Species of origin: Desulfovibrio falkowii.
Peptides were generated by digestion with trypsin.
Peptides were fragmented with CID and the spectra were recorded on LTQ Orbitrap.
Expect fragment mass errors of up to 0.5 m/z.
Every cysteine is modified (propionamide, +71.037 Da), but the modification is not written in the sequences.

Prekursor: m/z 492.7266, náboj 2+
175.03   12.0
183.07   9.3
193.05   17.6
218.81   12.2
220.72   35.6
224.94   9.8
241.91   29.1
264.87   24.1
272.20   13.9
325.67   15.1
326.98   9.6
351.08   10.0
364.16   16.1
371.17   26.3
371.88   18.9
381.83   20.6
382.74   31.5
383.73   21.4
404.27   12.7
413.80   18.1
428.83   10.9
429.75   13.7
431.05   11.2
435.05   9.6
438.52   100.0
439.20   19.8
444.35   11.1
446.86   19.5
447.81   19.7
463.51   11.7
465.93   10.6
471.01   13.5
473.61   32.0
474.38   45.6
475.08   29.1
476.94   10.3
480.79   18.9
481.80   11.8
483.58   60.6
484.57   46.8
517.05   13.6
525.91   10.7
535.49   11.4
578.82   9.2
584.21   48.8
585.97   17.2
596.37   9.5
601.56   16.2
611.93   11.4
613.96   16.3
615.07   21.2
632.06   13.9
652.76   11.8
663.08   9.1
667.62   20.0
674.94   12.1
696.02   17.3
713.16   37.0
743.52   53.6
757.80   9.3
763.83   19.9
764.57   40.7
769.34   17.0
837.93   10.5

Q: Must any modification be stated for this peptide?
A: Negative.

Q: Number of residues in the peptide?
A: Number of residues: 8.

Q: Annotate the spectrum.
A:
  175.03 y1
  193.05 a2
  220.72 b2
  272.20 y2
  371.17 y3
  382.74 y6++
  483.58 precursor-H2O++
  713.16 b6
  764.57 y6

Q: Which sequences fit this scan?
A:
* GYYDDVPR | fairly confident